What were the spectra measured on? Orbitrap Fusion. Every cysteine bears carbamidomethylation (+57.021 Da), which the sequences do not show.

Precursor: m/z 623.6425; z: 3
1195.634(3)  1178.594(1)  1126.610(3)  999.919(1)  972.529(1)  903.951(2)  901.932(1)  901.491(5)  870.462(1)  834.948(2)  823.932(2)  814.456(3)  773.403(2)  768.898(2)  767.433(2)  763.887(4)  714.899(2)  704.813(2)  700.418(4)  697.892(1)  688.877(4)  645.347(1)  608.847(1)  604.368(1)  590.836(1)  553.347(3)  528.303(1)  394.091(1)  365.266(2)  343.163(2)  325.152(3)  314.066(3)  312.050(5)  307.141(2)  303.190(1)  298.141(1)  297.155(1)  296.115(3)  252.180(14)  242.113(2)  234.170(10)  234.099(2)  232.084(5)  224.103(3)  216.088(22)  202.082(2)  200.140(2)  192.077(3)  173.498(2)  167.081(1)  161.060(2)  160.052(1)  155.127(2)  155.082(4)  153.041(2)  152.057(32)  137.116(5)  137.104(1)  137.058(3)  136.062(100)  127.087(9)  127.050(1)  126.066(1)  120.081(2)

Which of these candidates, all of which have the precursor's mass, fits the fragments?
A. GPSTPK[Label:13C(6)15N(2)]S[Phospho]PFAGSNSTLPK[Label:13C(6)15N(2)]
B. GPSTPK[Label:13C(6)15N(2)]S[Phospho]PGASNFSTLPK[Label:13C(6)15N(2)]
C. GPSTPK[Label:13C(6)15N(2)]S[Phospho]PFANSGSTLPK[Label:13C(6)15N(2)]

GPSTPK[Label:13C(6)15N(2)]S[Phospho]PGASNFSTLPK[Label:13C(6)15N(2)], labeled B. Looking at matched b and y ions, we get 9 for A, 13 for B and 9 for C.

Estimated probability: 0.99
Ion assignments:
120.081 F immonium
127.087 a(2)
137.116 y(1)-H2O
155.082 b(2)
155.127 y(1)
224.103 b(3)-H2O
234.170 y(2)-H2O
242.113 b(3)
252.180 y(2)
325.152 b(4)-H2O
343.163 b(4)
365.266 y(3)
553.347 y(5)
645.347 b(7)-H3PO4
700.418 y(6)
714.899 y(14)-H3PO4++
763.887 y(14)++
814.456 y(7)
870.462 b(10)-H3PO4
901.491 y(8)
972.529 y(9)
1126.610 y(11)
1195.634 y(12)-H3PO4